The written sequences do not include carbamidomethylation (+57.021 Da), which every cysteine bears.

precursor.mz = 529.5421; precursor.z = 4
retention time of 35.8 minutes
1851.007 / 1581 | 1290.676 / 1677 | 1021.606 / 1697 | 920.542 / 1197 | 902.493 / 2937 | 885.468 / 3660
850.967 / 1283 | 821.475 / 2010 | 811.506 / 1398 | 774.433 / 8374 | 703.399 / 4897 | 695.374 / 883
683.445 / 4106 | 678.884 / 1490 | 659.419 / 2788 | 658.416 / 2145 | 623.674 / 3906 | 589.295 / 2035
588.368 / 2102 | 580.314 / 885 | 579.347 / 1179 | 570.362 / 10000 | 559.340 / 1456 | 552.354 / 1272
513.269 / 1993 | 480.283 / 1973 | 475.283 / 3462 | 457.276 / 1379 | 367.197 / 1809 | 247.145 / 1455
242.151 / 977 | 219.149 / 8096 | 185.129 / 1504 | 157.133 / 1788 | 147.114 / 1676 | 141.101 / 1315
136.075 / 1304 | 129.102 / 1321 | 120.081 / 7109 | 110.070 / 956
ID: FVPATKDPTHTVEIVIGYK
Estimated probability: 99%
Mods: none
Chemical formula: C99H155N23O28
Calculated monoisotopic mass: 2114.1412 Da
Intensity explained: 43%
Bond coverage: 10 of 18
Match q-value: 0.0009
Observed mass: 2114.139 Da
Ion assignments:
110.070 immonium H
120.081 immonium F
129.102 y1-H2O
136.075 immonium Y
147.114 y1
219.149 a2
247.145 b2
367.197 y3
480.283 y4
513.269 PATKD internal
579.347 y5
589.295 b11-H2O(2+)
623.674 y17(3+)
678.884 y12(2+)
821.475 y7
850.967 y15(2+)
920.542 y8
1021.606 y9
1851.007 y17-H2O

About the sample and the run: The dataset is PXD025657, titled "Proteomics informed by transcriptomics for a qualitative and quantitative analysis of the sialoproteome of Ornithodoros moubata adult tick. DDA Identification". Sample origin: Ornithodoros moubata. Saliva of adult Ornithodoros moubata ticks was analysed separately for females and males to characterise the salivary proteome. Three biological replicate saliva pools per sex were run by label-free DDA LC-MS/MS. Experimental condition: material: saliva; time: adult. The peptides result from digestion with trypsin. Recorded on TripleTOF 6600.